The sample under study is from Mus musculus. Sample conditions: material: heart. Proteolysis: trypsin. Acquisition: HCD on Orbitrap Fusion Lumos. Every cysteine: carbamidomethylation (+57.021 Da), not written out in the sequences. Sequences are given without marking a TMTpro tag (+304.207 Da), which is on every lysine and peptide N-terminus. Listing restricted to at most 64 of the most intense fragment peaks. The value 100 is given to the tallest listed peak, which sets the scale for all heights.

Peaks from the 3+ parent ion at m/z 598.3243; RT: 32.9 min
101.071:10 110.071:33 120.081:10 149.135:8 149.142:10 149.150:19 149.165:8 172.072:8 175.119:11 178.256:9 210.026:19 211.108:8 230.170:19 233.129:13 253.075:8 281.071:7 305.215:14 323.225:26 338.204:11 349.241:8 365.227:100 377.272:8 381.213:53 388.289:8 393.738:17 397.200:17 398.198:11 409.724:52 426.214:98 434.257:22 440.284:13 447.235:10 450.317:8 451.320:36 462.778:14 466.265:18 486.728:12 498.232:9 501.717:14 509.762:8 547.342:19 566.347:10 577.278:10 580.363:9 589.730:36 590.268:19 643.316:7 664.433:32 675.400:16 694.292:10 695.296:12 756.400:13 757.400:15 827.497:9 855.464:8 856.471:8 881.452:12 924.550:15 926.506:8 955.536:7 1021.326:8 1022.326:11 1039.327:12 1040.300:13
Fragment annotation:
y1 175.119
b1 434.257
b2 547.342
b3 675.400
y5-CH4SO 643.316
y6-CH4SO 756.400
y7-CH4SO 855.464
y8-CH4SO 926.506
b5-H2O 856.471
b6-H2O 955.536
immonium Q 101.071
intact tag 305.215
Ranking:
#1 ELQQAVLQM[+15.9949]EQR: fairly high, 90%
Molecular formula: C69[13C]7H130N20[15N]2O25S
Monoisotopic mass: 1791.9474 Da
Precursor error: +2.1 ppm
Intensity explained: 13%
Bonds covered: 4 of 11
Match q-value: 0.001
Protein: Nucleobindin-1 (Nucb1, Q02819)
Taxon: Mus musculus
Neutral mass: 1791.951 Da
Residues the ladder does not order: Q4-Q11